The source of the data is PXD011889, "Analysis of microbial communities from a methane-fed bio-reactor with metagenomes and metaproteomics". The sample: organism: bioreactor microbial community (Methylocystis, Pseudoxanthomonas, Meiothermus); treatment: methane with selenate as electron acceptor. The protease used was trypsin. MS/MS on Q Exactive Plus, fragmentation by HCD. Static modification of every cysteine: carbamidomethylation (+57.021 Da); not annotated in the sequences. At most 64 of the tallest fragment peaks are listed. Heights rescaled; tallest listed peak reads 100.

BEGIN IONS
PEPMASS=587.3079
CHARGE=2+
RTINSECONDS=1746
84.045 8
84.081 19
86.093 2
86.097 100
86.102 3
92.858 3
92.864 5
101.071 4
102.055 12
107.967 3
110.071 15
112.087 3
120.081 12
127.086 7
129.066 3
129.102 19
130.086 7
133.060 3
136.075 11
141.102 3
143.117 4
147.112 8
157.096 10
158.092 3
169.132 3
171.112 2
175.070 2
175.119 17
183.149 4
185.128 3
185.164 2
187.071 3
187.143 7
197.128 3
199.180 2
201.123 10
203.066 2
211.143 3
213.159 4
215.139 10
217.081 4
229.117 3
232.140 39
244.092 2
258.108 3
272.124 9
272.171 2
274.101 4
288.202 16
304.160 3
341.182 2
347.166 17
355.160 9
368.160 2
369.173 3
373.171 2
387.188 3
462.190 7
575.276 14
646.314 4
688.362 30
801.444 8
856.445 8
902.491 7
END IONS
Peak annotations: {"y1 +R": 175.119, "y2 +G": 232.140, "y3 +D": 347.166, "y4 +D": 462.190, "y5 +I": 575.276, "y6 +L": 688.362, "y7 +I": 801.444, "y8 +T": 902.491, "b2 +VG": 157.096, "b3 +D": 272.124, "b4 +T": 373.171, "y1-NH3": 158.092, "b4-H2O": 355.160, "a2": 129.102, "internal TI-CO": 187.143, "internal TI-H2O": 197.128, "internal ID-CO": 201.123, "internal TI": 215.139, "internal DT": 217.081, "internal ID": 229.117, "internal GDT": 274.101, "internal GDTI": 387.188, "immonium L/I": 86.097, "immonium R-NH3": 112.087}
Peptide matches:
#1 VGDTILIDDGR [99%]
Monoisotopic mass: 1172.6037 Da
Mass error: -2.1 ppm
Matched intensity: 62%
Cleavages seen: 9 of 10
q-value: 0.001
Protein: Pyruvate kinase (pykA, A0A9W6GVA1)